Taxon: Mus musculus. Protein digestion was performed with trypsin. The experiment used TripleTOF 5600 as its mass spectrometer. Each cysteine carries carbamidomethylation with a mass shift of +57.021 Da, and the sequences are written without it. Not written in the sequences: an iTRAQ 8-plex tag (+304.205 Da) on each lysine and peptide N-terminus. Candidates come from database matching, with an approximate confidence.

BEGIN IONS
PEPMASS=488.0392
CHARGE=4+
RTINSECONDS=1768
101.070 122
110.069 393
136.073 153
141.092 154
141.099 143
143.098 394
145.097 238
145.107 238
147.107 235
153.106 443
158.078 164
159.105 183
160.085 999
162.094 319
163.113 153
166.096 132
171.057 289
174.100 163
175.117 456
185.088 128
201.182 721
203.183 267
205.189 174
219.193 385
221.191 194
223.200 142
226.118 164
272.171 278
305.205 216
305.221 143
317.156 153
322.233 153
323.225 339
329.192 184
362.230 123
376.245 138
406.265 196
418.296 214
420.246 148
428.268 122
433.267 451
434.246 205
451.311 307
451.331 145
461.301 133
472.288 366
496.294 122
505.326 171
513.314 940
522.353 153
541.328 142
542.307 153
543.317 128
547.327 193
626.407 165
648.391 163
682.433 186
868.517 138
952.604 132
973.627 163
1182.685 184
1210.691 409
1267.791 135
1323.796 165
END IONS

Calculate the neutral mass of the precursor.
(m/z − 1.00728) × 4 = 1948.128 Da.

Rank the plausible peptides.
QSKEELIPQLR
Confidence in the match: good

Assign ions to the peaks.
y1 (175.117); y4 (513.314); y5 (626.407); y7 (868.517); b1 (433.267); b3 (952.604); b4^2 (541.328); b5 (1210.691); b6 (1323.796); y4-17 (496.294); imm Q (101.070)

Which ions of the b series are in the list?
b1, b3, b4, b5 and b6.

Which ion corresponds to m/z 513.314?
m/z 513.314, ion y4, the last 4 residues (PQLR), charge 1+.

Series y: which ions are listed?
y1, y4, y5 and y7.

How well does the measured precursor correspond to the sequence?
The calculated m/z is 488.0464, so the error is -14.9 ppm.